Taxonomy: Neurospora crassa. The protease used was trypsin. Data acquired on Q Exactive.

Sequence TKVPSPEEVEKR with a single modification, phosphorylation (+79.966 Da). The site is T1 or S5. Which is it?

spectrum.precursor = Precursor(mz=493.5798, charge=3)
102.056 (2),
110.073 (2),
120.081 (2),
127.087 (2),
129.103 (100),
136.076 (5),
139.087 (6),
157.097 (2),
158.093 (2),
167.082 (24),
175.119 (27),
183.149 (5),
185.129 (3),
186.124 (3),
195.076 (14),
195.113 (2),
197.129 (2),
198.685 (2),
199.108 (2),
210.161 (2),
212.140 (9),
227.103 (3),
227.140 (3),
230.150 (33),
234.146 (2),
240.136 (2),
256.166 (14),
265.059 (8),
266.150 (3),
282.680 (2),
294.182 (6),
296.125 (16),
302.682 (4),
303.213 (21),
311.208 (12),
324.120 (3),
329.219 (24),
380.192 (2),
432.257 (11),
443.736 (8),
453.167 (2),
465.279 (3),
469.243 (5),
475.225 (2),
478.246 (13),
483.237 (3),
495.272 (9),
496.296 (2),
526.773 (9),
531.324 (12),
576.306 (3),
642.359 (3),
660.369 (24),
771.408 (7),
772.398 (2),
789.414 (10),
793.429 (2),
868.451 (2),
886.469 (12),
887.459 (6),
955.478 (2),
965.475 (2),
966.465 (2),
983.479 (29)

Result: site S5, TKVPS(ph)PEEVEKR. Looking at b2+ at 230.150 and b3+ at 329.219, the match is with S5, not with T1.

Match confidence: secure
Annotation: 102.056 [immonium E], 158.093 [y1-NH3+], 175.119 [y1+], 197.129 [int(VP)], 199.108 [int(PE-CO)], 212.140 [b2-H2O+], 227.103 [int(PE)], 230.150 [b2+], 265.059 [int(PS(ph))], 303.213 [y2+], 311.208 [b3-H2O+], 329.219 [b3+], 432.257 [y3+], 443.736 [y7++], 478.246 [y8-H3PO4++], 526.773 [y9-H3PO4++], 531.324 [y4+], 576.306 [y10-H3PO4++], 642.359 [y5-H2O+], 660.369 [y5+], 771.408 [y6-H2O+], 789.414 [y6+], 868.451 [y7-H2O+], 886.469 [y7+], 955.478 [y8-H3PO4+]